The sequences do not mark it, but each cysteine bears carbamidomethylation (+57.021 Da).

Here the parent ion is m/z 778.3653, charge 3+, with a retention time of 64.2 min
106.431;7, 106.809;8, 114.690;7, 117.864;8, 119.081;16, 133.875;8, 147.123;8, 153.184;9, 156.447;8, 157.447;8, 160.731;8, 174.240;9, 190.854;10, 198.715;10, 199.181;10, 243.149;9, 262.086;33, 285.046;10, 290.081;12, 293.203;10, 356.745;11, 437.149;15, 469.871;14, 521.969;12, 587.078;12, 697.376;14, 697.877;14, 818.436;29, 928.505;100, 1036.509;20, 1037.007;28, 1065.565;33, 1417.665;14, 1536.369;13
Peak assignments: 928.505 y8; 1065.565 y9 +H; 697.376 y12^2 +SQL; 818.436 y14^2 +LE; 1036.509 y17^2 +CEF; 262.086 b2 +TC; 290.081 internal-CE; 437.149 internal-CEF; 697.877 y12^2 M+1; 1037.007 y17^2 M+1
Peptide call: TCCEFLESQLHPVNCLGIR (90%)
Formula: C98H157N29O31S3
Error: -0.9 ppm
Protein: Kelch-like protein 2 (KLHL2, O95198)
Location: 144-162
Measured neutral mass: 2332.074 Da
Residues the ladder does not order: T1-C2, C3-F5, L6-E7, S8-L10, P12-R19

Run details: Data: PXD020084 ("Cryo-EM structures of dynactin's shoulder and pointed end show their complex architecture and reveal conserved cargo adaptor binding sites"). Sample source (organism): Homo sapiens. Structural study of the dynactin complex combining cryo-EM with crosslinking mass spectrometry to build models of the shoulder and pointed end. Purified dynactin was crosslinked with BS3, digested, and crosslinked peptides were enriched by strong cation exchange and size exclusion chromatography fractionation before LC-MS/MS; crosslinks support subunit assignment. Conditions of this sample: run type: fraction series; material: purified dynactin complex from brain; treatment: BS3 crosslinking; dose: 1.5 mM BS3; time: 2 hours crosslinking at 4 °C; extract: strong cation exchange crosslink enrichment; fraction: SCX fractions 16-17. The digesting enzyme was trypsin. Note that the instrument was Orbitrap Fusion Lumos.